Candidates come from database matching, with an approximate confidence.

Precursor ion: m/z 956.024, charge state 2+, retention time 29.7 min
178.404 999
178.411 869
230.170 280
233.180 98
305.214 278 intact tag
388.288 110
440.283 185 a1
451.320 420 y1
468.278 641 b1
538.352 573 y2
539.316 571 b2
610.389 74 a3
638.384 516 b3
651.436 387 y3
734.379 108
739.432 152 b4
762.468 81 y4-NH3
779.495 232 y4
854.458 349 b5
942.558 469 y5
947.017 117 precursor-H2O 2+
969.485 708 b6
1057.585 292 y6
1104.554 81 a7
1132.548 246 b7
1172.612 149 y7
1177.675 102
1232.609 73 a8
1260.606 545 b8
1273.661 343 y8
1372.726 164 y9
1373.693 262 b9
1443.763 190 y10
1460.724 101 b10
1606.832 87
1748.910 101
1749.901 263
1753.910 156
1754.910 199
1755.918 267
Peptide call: [+304.2071]-YAVTDDYQLSK[+304.2071]
Match confidence: very strong
Modifications: a TMTpro tag on the N-terminus and a TMTpro tag on K11 | Chemical formula: C74[13C]14H137N15[15N]4O27 | Intensity explained: 69% | Bonds covered: 10 of 10 | Species: Homo sapiens | Measured neutral mass: 1910.033 Da

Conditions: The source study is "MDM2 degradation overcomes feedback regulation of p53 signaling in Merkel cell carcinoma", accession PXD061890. Source organism: Homo sapiens. The study tests whether degrading MDM2 (KTX-049, KT-253) activates p53 more potently than inhibiting it (DS-3032) in Merkel cell carcinoma. In this dataset, virus-positive MCC cell lines MKL-1 and WaGa were treated in triplicate with DMSO, KTX-049 or DS-3032 for 1 or 24 h. Their proteomes were profiled by TMT multiplexing, with each run being one fraction of a cell-line plex. Cleaved with trypsin. Data were collected with HCD fragmentation on Orbitrap Fusion Lumos.